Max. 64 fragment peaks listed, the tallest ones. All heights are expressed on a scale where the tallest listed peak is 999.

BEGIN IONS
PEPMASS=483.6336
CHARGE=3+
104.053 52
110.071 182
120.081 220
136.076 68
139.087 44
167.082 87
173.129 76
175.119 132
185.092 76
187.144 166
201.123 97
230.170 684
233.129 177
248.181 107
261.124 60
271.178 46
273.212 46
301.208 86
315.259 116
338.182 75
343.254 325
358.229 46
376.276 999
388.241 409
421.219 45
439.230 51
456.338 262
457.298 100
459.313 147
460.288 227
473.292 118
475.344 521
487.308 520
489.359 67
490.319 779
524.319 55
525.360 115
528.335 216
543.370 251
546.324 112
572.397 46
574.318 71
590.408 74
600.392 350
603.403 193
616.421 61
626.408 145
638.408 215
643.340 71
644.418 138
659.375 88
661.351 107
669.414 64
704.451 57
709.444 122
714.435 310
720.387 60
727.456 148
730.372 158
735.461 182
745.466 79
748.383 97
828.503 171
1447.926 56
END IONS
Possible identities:
  (tmt)-ASVLNPYVK(tmt) (confidence 0.99)
Modifications: a TMT 6/10/11-plex tag on the N-terminus and a TMT 6/10/11-plex tag on K9; Molecular formula: C62[13C]8H115N13[15N]2O17; Calculated mass: 1447.8804 Da; Precursor error: -1.0 ppm; Explained intensity: 42%; Cleavages seen: 8 of 8; Protein: ATP synthase peripheral stalk subunit OSCP, mitochondrial (ATP5PO, P48047); Residues: 76-84; Protein's organism: Homo sapiens
Peak identities: immonium Y at 136.076 | intact tag at 230.170 | a1 at 273.212 | b1 at 301.208 | y1 at 376.276 | b2 at 388.241 | a3 at 459.313 | y2 at 475.344 | b3 at 487.308 | a4 at 572.397 | b4 at 600.392 | y3 at 638.408 | b5 at 714.435 | y4 at 735.461

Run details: Species sampled: Homo sapiens. Conditions of this sample: material: esophageal biopsy; multiplexed: Barrett's esophagus, paired adjacent normal and non-Barrett's control biopsies. Cleaved with trypsin. Instrument: Q Exactive HF-X. Fragments with a clear isotope pattern were recalculated as singly charged ions.